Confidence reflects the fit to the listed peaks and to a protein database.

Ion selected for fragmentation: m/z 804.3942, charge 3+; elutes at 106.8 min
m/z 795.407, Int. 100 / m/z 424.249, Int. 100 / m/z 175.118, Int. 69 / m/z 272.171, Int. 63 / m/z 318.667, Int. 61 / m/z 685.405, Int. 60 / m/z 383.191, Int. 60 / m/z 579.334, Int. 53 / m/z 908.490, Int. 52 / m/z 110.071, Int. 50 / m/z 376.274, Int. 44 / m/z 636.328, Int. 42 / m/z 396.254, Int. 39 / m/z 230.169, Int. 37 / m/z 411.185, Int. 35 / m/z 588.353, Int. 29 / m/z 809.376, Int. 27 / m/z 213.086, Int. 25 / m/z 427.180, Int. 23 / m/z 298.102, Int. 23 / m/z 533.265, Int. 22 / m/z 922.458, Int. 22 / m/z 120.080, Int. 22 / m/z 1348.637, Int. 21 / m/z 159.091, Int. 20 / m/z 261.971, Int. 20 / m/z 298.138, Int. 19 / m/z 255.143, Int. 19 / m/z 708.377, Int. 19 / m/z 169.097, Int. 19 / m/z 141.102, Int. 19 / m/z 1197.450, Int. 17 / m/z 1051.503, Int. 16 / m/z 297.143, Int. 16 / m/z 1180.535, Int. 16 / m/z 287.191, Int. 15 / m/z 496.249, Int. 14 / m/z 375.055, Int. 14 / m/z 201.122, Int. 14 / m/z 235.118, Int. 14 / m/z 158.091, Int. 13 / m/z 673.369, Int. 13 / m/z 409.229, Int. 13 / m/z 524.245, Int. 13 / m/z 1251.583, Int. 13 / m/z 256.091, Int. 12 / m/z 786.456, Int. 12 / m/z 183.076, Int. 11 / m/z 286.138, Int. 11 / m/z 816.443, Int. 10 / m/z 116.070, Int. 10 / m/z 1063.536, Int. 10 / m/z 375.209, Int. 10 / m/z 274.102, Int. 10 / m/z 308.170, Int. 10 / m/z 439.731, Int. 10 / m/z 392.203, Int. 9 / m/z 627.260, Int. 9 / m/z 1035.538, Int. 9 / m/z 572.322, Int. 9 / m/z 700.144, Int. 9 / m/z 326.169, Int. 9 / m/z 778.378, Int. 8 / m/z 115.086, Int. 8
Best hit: (+229.16)-GHPDLQ(+0.98)GQPAEEIFESVGDR 85%; else (+229.16)-GHPDLQGQ(+0.98)PAEEIFESVGDR 10%
Molecular formula: C101[13C]4H160N27[15N]O37
Calculated monoisotopic mass: 2410.1604 Da
Explained intensity: 42%
Backbone bonds with an ion: 13 of 19
Protein: Protein ERGIC-53 (LMAN1, P49257)
Measured neutral mass: 2410.161 Da
Annotation (best match):
m/z 795.407, Int. 100 = unknown / m/z 424.249, Int. 100 = b2+ / m/z 175.118, Int. 69 = y1+ / m/z 272.171, Int. 63 = unknown / m/z 318.667, Int. 61 = b4++ / m/z 685.405, Int. 60 = unknown / m/z 383.191, Int. 60 = unknown / m/z 579.334, Int. 53 = unknown / m/z 908.490, Int. 52 = unknown / m/z 110.071, Int. 50 = imm(H) / m/z 376.274, Int. 44 = unknown / m/z 636.328, Int. 42 = b4+ / m/z 396.254, Int. 39 = a2+ / m/z 230.169, Int. 37 = intact tag / m/z 411.185, Int. 35 = unknown / m/z 588.353, Int. 29 = unknown / m/z 809.376, Int. 27 = y7+ / m/z 213.086, Int. 25 = unknown / m/z 427.180, Int. 23 = int. PAEE / m/z 298.102, Int. 23 = unknown / m/z 533.265, Int. 22 = y5+ / m/z 922.458, Int. 22 = y8+ / m/z 120.080, Int. 22 = imm(F) / m/z 1348.637, Int. 21 = y12+ / m/z 159.091, Int. 20 = unknown / m/z 261.971, Int. 20 = unknown / m/z 298.138, Int. 19 = int. PAE / m/z 255.143, Int. 19 = unknown / m/z 708.377, Int. 19 = unknown / m/z 169.097, Int. 19 = unknown / m/z 141.102, Int. 19 = unknown / m/z 1197.450, Int. 17 = unknown / m/z 1051.503, Int. 16 = y9+ / m/z 297.143, Int. 16 = unknown / m/z 1180.535, Int. 16 = y10+ / m/z 287.191, Int. 15 = b1+ / m/z 496.249, Int. 14 = unknown / m/z 375.055, Int. 14 = unknown / m/z 201.122, Int. 14 = unknown / m/z 235.118, Int. 14 = unknown / m/z 158.091, Int. 13 = y1-NH3+ / m/z 673.369, Int. 13 = unknown / m/z 409.229, Int. 13 = unknown / m/z 524.245, Int. 13 = unknown / m/z 1251.583, Int. 13 = y11+ / m/z 256.091, Int. 12 = unknown / m/z 786.456, Int. 12 = unknown / m/z 183.076, Int. 11 = unknown / m/z 286.138, Int. 11 = unknown / m/z 816.443, Int. 10 = unknown / m/z 116.070, Int. 10 = unknown / m/z 1063.536, Int. 10 = b8+ / m/z 375.209, Int. 10 = b5++ / m/z 274.102, Int. 10 = unknown / m/z 308.170, Int. 10 = unknown / m/z 439.731, Int. 10 = b6++ / m/z 392.203, Int. 9 = unknown / m/z 627.260, Int. 9 = unknown / m/z 1035.538, Int. 9 = a8+ / m/z 572.322, Int. 9 = unknown / m/z 700.144, Int. 9 = unknown / m/z 326.169, Int. 9 = int. PDL / m/z 778.378, Int. 8 = unknown / m/z 115.086, Int. 8 = unknown

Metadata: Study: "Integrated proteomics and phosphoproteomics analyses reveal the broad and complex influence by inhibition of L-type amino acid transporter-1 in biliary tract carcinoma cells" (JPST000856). Organism: Homo sapiens. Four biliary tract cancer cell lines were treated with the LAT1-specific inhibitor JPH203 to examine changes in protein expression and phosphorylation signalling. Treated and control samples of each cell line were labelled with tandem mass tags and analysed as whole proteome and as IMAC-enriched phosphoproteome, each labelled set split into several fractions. Conditions of this sample: strain: KKU-100; material: biliary tract cancer cells; extract: whole proteome. Proteins were cut into peptides with trypsin. Mass spectrometer used: Q Exactive.